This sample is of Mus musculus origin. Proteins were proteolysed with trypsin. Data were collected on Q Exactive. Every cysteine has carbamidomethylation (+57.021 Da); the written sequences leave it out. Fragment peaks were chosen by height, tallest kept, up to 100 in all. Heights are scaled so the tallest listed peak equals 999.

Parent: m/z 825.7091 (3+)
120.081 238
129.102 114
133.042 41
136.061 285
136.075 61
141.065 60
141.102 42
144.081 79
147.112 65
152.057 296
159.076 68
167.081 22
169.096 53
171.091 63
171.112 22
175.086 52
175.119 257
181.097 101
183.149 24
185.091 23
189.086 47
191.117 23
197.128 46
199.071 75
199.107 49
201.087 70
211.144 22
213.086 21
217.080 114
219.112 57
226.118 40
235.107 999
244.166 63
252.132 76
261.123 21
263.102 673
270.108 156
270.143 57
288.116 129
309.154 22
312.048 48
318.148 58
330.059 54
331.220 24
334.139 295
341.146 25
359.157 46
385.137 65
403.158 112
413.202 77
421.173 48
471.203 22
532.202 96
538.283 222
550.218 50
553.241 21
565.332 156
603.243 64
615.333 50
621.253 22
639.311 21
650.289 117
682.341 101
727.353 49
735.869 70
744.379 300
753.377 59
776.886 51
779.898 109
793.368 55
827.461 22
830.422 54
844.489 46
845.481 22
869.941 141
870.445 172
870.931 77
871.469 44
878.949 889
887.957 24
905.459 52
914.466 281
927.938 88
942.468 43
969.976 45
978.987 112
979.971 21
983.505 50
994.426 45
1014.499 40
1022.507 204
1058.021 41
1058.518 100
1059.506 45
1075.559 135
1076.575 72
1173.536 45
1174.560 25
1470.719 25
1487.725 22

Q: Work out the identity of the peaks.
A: 175.119 y1, 331.220 y2, 565.332 y4, 942.468 y7, 1173.536 y9, 793.368 y13 2+, 927.938 y16 2+, 263.102 b2, 334.139 b3, 421.173 b4, 550.218 b5, 621.253 b6, 844.489 y7-H3PO4, 1075.559 y9-H3PO4, 538.283 y9-H3PO4 2+, 639.311 y11-H3PO4 2+, 744.379 y13-H3PO4 2+, 779.898 y14-H3PO4 2+, 830.422 y15-H3PO4 2+, 878.949 y16-H3PO4 2+, 914.466 y17-H3PO4 2+, 978.987 y18-H3PO4 2+, 1022.507 y19-H3PO4 2+, 1058.021 y20-H3PO4 2+, 403.158 b4-H2O, 532.202 b5-H2O, 603.243 b6-H2O, 235.107 a2, 141.065 int. AS-H2O, 141.102 int. AP-CO, 159.076 int. AS, 169.096 int. AP, 171.112 int. PT-CO, 181.097 int. PT-H2O, 183.149 int. PL-CO, 189.086 int. SE-CO, 191.117 int. FA-CO, 199.071 int. SE-H2O, 199.107 int. PT, 201.087 int. EA, 211.144 int. PL, 217.080 int. SE, 219.112 int. FA, 270.143 int. APT, 359.157 int. ASEA, 413.202 int. PLSD, 120.081 F immonium, 133.042 C(cam) immonium, 1058.518 y20-H3PO4 2+ iso1

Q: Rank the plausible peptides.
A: DFASEAPTAPLSDACPLS[+79.9663]PHRR (secure)

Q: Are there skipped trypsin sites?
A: Missed sites: 1, after R21.

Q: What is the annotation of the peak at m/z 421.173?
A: The ion observed at m/z 421.173 is b4. It represents the first 4 residues (DFAS), charge 1+.